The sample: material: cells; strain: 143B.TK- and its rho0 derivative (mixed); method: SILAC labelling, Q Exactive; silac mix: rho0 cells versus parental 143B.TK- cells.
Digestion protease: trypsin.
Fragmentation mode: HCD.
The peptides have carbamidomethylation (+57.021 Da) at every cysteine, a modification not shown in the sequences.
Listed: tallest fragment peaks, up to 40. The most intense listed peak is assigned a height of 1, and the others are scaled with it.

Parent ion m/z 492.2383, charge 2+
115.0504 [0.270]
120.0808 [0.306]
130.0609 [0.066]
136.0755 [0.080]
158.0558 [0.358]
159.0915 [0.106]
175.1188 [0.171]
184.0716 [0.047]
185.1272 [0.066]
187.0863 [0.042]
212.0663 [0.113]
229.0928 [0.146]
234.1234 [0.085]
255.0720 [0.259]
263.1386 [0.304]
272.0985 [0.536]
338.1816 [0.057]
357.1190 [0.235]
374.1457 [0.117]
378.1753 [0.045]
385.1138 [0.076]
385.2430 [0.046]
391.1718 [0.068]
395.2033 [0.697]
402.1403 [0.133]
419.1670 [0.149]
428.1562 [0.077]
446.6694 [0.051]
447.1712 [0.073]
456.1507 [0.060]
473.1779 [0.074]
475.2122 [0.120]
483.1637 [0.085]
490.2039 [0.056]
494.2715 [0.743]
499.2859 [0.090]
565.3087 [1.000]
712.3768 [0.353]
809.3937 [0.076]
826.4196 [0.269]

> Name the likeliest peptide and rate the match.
{"(+43.01)-NNFAVGYR": "99%"}

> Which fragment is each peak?
175.1188 y1+ | 338.1816 y2+ | 395.2033 y3+ | 494.2715 y4+ | 565.3087 y5+ | 712.3768 y6+ | 826.4196 y7+ | 158.0558 b1+ | 272.0985 b2+ | 419.1670 b3+ | 490.2039 b4+ | 378.1753 y3-NH3+ | 809.3937 y7-NH3+ | 255.0720 b2-NH3+ | 402.1403 b3-NH3+ | 473.1779 b4-NH3+ | 130.0609 a1+ | 391.1718 a3+ | 120.0808 immonium F | 136.0755 immonium Y

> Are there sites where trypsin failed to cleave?
No.

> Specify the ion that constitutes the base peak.
m/z 565.3087, ion y5+, the last 5 residues (AVGYR), charge 1+.

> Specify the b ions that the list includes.
b1, b2, b3 and b4.